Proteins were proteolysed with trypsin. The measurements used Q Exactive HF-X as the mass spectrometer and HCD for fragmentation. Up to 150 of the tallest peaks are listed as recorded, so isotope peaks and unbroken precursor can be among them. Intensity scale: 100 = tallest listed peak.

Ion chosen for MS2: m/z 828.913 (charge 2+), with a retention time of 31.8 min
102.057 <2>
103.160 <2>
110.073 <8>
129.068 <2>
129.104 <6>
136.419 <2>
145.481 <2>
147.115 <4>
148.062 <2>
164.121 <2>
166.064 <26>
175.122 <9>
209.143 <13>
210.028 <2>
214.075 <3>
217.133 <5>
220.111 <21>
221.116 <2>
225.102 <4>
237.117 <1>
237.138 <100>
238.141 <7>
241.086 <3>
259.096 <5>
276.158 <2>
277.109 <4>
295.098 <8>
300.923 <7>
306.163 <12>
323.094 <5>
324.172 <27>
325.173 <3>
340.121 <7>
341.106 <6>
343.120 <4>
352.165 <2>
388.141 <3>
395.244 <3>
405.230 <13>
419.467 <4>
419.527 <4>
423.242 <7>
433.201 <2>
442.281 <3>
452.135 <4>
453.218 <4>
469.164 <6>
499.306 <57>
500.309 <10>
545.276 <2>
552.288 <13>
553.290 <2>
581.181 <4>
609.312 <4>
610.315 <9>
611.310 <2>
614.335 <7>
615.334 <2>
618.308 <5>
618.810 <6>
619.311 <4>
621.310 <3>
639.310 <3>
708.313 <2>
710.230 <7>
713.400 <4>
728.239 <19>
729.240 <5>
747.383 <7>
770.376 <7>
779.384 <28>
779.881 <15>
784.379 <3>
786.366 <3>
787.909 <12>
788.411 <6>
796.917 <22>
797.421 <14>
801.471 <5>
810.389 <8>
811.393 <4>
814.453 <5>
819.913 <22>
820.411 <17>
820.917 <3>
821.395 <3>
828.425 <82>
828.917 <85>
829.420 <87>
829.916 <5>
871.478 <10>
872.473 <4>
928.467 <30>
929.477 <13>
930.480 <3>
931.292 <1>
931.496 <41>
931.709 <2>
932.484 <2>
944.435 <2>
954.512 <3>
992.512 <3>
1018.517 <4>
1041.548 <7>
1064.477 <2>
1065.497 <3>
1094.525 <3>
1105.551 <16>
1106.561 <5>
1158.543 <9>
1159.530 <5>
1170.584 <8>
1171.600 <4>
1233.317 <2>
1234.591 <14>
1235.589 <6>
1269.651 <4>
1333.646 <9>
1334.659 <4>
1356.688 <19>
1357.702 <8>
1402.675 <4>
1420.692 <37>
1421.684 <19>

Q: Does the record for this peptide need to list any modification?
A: Yes, this peptide carries oxidation on M7.

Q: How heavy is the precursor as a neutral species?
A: Taking the proton mass 1.00728 off the m/z and then multiplying by 2 gives 1655.811 Da.

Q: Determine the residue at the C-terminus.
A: Arginine [R].

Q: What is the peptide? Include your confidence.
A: VHSVESM[Oxidation]GTVDGPGIR
Est. probability: 0.90

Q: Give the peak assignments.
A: {"102.057": "imm. E", "110.073": "imm. H", "175.122": "y1", "209.143": "a2", "225.102": "internal HS", "237.138": "b2", "238.141": "b2 M+1", "306.163": "b3-H2O", "324.172": "b3", "325.173": "b3 M+1", "395.244": "a4", "405.230": "b4-H2O", "423.242": "b4", "442.281": "y4", "453.218": "internal HSVE", "499.306": "y5", "500.309": "y5 M+1", "552.288": "b5", "553.290": "b5 M+1", "614.335": "y6", "615.334": "y6 M+1", "621.310": "b6-H2O", "713.400": "y7", "747.383": "y15-CH4SO++", "770.376": "y15-H2O++", "779.384": "y15++", "779.881": "y15++ M+1", "786.366": "b7", "796.917": "precursor-CH4SO++", "797.421": "precursor-CH4SO++ M+1", "814.453": "y8", "819.913": "precursor-H2O++", "820.411": "precursor-H2O++ M+1", "820.917": "precursor-H2O++ M+2", "828.917": "precursor++", "829.420": "precursor++ M+1", "829.916": "precursor++ M+2", "871.478": "y9", "944.435": "b9", "954.512": "y10-CH4SO", "1018.517": "y10", "1041.548": "y11-CH4SO", "1094.525": "b11-CH4SO", "1105.551": "y11", "1106.561": "y11 M+1", "1234.591": "y12", "1235.589": "y12 M+1", "1333.646": "y13", "1334.659": "y13 M+1", "1356.688": "y14-CH4SO", "1357.702": "y14-CH4SO M+1", "1402.675": "y14-H2O", "1420.692": "y14", "1421.684": "y14 M+1"}

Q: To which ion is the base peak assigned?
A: Ion b2 is the peak at m/z 237.138: the first 2 residues (VH), charge 1+.

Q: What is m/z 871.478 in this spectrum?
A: m/z 871.478 is identified as y9, representing the last 9 residues (GTVDGPGIR), charge 1+.

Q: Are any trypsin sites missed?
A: No missed cleavages.